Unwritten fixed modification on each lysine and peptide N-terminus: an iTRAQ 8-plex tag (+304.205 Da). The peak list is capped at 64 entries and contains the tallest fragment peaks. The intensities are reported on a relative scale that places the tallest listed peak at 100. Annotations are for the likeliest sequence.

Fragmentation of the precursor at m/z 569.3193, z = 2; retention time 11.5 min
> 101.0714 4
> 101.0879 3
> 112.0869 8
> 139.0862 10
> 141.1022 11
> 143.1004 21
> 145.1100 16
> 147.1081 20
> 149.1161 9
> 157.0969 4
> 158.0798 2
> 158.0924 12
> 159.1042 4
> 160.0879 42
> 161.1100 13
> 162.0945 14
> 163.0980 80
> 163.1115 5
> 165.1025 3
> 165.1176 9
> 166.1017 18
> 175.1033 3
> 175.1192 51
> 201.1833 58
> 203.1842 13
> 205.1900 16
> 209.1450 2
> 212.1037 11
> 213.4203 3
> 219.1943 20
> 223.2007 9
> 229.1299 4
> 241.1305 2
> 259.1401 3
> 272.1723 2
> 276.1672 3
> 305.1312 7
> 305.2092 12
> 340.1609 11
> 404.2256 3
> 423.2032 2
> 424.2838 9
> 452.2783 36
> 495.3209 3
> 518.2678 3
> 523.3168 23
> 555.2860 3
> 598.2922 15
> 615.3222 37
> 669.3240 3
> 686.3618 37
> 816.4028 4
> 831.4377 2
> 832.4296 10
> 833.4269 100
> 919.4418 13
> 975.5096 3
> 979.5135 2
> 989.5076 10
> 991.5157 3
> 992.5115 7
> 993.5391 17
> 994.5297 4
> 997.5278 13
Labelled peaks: y1 175.1192; y2 276.1672; y3 404.2256; y4 518.2678; y5 615.3222; y6 686.3618; b1 452.2783; b2 523.3168; y1-NH3 158.0924; y2-NH3 259.1401; y5-NH3 598.2922; a1 424.2838; a2 495.3209; int. PNQ 340.1609; imm Q 101.0714; imm R-NH3 112.0869
Best match: FAPNQTR
Conf.: 99%
Other possibilities: -
Theoretical neutral mass: 1136.6245 Da; Precursor mass error: -0.4 ppm; Share of listed intensity explained: 29%; Precursor neutral mass: 1136.624 Da; Order taken from the database: none

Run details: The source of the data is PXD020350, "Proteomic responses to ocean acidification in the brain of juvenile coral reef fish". Taxonomy: Acanthochromis polyacanthus. Proteins were subjected to digestion with trypsin. Instrument = Q Exactive HF.